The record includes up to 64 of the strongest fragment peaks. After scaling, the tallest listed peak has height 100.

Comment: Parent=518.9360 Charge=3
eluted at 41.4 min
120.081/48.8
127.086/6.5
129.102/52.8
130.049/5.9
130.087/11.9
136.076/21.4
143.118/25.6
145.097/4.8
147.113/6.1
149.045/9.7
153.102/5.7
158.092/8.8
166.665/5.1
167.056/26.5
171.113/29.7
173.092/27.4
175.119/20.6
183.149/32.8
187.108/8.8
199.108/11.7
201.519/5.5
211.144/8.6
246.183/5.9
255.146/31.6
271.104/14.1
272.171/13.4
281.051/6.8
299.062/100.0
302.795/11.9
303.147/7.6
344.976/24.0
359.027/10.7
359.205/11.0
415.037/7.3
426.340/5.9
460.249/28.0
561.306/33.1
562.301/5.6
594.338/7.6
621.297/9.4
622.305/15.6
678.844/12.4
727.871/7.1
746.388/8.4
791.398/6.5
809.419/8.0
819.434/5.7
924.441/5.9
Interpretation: TPIYRDTFTTSPR (very strong, 99%)
PTMs: none | Chemical formula: C69H107N19O22 | Theoretical neutral mass: 1553.7838 Da | Mass error: +1.5 ppm | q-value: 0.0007 | Observed mass: 1553.786 Da
Ion assignments: y1 175.119, y2 272.171, y3 359.205, y4 460.249, y5 561.306, y7 809.419, y8 924.441, y10^2 622.305, y11^2 678.844, b2 199.108, b6 746.388, y1-NH3 158.092, y2-NH3 255.146, y7-H2O 791.398, a2 171.113, Imm-F 120.081, Imm-Y 136.076

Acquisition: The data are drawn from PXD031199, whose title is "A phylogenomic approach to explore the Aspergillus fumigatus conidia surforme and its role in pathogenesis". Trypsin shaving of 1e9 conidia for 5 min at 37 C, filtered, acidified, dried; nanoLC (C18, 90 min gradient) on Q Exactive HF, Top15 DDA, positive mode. The sample: material: conidial surface peptides (trypsin shaving); medium: potato dextrose agar. Proteolysis: trypsin. Recorded on Q Exactive HF.